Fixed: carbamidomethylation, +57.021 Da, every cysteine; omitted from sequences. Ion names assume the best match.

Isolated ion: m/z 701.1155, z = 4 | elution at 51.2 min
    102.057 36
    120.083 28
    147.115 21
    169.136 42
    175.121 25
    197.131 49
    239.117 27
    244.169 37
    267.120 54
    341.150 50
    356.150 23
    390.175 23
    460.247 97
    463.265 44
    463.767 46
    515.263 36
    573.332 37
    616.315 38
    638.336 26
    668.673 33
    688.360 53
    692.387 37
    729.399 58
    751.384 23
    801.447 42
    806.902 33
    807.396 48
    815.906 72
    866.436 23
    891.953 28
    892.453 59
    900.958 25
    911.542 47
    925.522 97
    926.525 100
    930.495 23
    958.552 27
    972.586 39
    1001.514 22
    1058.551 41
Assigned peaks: 147.115 -> y1 +K; 460.247 -> y4 +PTD; 573.332 -> y5 +L; 688.360 -> y6 +D; 801.447 -> y7 +L; 930.495 -> y8 +E; 1058.551 -> y10 +GA; 638.336 -> b11^2+; 751.384 -> b13^2+ +PE; 815.906 -> b14^2+ +E; 900.958 -> b16^2+ +IG; 806.902 -> b14-18^2+; 807.396 -> b14-17^2+; 891.953 -> b16-18^2+; 892.453 -> b16-17^2+; 356.150 -> int PEE; 102.057 -> imm E
Peptide call: QLHQDLGREPTPEEIGAELDLPTDK
Confidence: 90%
Elemental formula: C120H193N33O44
Calculated monoisotopic mass: 2800.3879 Da
Precursor error: +16.0 ppm
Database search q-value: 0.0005
Observed mass: 2800.433 Da
Order not fixed by the main ion series: Q1-T11, P12-E13, P22-D24

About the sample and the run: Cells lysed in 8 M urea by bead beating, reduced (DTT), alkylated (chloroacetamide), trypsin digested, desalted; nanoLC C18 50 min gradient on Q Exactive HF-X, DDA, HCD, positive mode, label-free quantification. Conditions of this sample: material: bacterial cells; medium: meat simulation medium; time: exponential growth phase. Digestion: trypsin. Instrument: Q Exactive HF-X, HCD.